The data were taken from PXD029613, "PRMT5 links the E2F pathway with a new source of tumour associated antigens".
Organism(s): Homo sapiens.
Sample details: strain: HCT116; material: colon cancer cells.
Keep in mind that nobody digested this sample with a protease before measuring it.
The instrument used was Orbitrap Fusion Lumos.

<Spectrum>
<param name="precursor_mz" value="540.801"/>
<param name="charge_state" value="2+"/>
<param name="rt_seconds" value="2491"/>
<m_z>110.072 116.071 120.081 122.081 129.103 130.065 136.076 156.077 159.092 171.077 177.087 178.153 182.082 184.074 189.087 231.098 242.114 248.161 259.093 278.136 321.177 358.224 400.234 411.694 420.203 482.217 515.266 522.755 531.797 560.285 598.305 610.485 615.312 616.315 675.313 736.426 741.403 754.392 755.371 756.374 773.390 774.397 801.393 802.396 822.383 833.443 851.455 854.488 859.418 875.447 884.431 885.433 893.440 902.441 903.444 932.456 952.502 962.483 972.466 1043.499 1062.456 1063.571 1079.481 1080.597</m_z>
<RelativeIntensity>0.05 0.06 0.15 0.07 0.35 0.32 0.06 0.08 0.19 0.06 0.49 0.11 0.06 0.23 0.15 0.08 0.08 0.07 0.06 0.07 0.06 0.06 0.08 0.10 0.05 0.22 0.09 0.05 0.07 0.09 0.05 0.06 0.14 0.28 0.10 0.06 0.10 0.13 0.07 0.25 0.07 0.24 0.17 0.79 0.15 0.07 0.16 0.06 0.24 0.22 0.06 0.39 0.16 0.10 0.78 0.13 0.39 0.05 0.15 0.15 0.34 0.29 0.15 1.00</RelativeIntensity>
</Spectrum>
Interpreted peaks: imm(F) (120.081), y1-H2O (129.103), y2 (248.161), precursor-H2O 2+ (531.797), y6 (736.426), b7 (833.443), y7 (851.455), y8 (952.502), precursor (1080.597)
Top hit: KTDFEVLTK [0.90]
Chemical formula: C49H81N11O16
Theoretical neutral mass: 1079.5863 Da
Share of listed intensity explained: 21%
Cleavages seen: 4 of 8
Protein match: Dual specificity mitogen-activated protein kinase kinase 7 (MAP2K7, O14733)
Location: 326-334
Neutral mass: 1079.587 Da
Stretches of unproven order: F4-L7, T8-K9